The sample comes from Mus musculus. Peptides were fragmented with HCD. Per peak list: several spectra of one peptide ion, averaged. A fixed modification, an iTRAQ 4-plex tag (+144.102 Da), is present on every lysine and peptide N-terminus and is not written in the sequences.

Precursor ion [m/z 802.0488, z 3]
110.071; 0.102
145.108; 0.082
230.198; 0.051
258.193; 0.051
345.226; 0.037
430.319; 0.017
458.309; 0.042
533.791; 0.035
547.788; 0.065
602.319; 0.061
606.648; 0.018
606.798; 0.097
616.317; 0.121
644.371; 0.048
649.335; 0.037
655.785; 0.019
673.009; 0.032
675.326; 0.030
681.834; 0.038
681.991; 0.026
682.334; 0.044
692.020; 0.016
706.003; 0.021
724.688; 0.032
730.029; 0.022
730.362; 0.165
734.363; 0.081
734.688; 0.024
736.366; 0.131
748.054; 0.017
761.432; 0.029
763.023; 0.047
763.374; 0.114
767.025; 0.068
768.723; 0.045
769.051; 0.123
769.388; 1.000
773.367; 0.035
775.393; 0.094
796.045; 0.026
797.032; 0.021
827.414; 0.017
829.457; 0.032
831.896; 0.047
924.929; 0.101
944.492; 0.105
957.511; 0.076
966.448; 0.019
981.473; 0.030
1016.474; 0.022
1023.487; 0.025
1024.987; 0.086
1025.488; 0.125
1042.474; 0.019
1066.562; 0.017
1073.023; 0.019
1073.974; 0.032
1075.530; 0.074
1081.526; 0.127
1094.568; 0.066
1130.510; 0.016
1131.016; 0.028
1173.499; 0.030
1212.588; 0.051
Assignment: LSIGEGQQHHMGGS[+79.9663]KQAGDV, confident, 99%
Modifications: phosphorylation on S14; Elemental formula: C91[13C]6H159N30[15N]2O35PS; Calculated monoisotopic mass: 2403.1246 Da; Cleavages seen: 10 of 19; Source protein: Fibrinogen gamma chain (Fgg, Q8VCM7); Protein's organism: Mus musculus
Assigned peaks:
110.071 imm H
145.108 whole tag
230.198 a1
258.193 b1
345.226 b2
430.319 a3
458.309 b3
547.788 b9++
606.798 y11-H3PO4++
616.317 b10++
644.371 b5
655.785 y11++
675.326 y12-H3PO4++
681.834 b11++
682.334 b11++ iso1
761.432 y6
769.388 precursor-H3PO4+++
773.367 b14-H3PO4++
796.045 precursor-H2O+++
829.457 b7
831.896 y15-H3PO4++
924.929 y17-H3PO4++
944.492 y9-H3PO4
957.511 b8
981.473 y18-H3PO4++
1024.987 y19-H3PO4++
1025.488 y19-H3PO4++ iso1
1042.474 y9
1066.562 a9
1073.974 y19++
1075.530 y10-H3PO4
1094.568 b9
1173.499 y10
1212.588 y11-H3PO4